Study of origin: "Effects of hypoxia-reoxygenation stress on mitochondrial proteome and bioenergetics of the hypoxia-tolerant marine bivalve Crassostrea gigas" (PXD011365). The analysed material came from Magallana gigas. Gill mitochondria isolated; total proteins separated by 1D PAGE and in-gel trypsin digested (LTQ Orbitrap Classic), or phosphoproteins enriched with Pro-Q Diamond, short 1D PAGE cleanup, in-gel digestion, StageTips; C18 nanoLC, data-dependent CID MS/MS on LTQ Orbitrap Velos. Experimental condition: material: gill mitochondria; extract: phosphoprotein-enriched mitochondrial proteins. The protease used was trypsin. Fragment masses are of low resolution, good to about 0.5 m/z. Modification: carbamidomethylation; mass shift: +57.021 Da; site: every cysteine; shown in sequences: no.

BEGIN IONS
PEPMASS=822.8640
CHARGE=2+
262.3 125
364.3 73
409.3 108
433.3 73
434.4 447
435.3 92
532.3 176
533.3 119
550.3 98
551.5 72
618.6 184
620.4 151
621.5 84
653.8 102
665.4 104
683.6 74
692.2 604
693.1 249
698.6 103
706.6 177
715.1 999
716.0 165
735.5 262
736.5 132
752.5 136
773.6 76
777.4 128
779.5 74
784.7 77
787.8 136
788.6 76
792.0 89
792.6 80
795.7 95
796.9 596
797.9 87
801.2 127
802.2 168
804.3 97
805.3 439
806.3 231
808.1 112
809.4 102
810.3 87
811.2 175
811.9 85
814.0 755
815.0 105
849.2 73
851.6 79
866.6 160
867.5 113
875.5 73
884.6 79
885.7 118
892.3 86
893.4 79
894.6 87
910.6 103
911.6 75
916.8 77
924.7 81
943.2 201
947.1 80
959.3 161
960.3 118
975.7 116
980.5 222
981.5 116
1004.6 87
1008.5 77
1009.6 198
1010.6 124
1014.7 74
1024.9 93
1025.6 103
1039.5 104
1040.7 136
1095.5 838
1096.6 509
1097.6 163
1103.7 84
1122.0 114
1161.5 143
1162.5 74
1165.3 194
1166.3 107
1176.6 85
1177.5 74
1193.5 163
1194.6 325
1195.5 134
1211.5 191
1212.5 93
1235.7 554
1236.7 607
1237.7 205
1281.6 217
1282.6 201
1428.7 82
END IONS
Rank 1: SEFSVDNMDSVWTK
Certainty: 99%
Lower-ranked matches: none in contention
PTMs: none
Calculated monoisotopic mass: 1643.7137 Da
Bonds covered: 10 of 13
Precursor neutral mass: 1643.713 Da
Fragment assignments: 715.1 -> y12(2+), 1095.5 -> y9, 814.0 -> precursor-H2O(2+), 1096.6 -> y9+i, 434.4 -> y3, 1194.6 -> y10, 735.5 -> y6, 980.5 -> y8, 1281.6 -> y11, 1282.6 -> y11+i, 1211.5 -> b11, 532.3 -> b5-H2O, 1193.5 -> b11-H2O, 866.6 -> y7, 620.4 -> y5, 1195.5 -> y10+i, 736.5 -> y6+i, 533.3 -> y4, 981.5 -> y8+i, 867.5 -> y7+i, 665.4 -> b6, 1025.6 -> b9, 550.3 -> b5, 1212.5 -> b11+i, 435.3 -> y3+i, 892.3 -> b8-H2O, 1176.6 -> y10-H2O, 1428.7 -> y12, 1008.5 -> b9-NH3, 364.3 -> b3, 433.3 -> b4-H2O